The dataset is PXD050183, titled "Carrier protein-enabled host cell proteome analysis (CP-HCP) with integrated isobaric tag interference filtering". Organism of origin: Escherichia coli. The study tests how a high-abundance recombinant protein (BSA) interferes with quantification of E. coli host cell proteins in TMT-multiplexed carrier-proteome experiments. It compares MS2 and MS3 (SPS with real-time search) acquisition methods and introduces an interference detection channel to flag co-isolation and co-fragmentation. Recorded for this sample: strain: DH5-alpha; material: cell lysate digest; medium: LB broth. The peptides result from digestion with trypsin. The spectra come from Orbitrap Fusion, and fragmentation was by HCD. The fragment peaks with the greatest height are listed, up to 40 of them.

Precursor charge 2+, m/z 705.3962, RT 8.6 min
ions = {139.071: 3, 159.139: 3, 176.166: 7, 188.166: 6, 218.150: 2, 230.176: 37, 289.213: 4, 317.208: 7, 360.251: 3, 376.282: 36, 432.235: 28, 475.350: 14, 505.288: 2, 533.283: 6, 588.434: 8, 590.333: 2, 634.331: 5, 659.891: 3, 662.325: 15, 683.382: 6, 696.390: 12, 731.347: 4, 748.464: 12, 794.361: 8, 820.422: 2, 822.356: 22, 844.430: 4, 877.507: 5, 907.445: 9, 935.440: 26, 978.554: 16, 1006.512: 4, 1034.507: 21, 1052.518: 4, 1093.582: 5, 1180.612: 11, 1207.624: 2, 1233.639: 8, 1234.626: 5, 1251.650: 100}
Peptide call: [TMT6plex]-SDTEC[Carbamidomethyl]LVK[TMT6plex] (secure, 99%)
Mass error: +10.0 ppm | Matched intensity: 56% | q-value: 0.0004 | Species: Escherichia coli | Cleavage: one end was not made by the enzyme
Matched peaks: 376.282 y1, 432.235 b2, 935.440 b6, 822.356 b5, 1034.507 b7, 978.554 y6, 662.325 b4, 475.350 y2, 748.464 y4, 696.390 precursor-H2O^2, 907.445 a6, 794.361 a5, 588.434 y3, 317.208 b1, 533.283 b3, 877.507 y5, 1093.582 y7, 634.331 a4, 289.213 a1, 1006.512 a7, 505.288 a3